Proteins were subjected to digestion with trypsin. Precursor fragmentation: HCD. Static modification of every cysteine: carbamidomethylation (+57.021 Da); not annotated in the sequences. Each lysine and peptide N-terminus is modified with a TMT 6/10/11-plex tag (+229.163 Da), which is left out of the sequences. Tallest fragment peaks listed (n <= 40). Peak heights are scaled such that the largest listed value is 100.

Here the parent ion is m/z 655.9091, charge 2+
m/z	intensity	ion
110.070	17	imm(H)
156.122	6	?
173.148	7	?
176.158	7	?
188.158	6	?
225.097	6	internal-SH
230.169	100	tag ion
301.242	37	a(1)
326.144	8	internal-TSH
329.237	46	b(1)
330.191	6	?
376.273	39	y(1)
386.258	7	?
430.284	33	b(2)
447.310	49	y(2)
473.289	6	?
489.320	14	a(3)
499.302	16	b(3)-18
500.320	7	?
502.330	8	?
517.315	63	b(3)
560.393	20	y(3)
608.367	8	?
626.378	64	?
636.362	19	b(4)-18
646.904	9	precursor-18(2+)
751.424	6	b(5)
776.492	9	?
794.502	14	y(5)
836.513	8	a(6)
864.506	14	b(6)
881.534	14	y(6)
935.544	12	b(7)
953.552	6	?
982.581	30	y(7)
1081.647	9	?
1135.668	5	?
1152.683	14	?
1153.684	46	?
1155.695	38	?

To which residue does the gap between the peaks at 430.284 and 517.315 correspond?
Subtraction gives 87.031, which matches the residue mass of serine (S) (87.032).

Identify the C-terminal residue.
K (lysine).

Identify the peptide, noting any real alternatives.
VTSHPLAK (prob. 98%)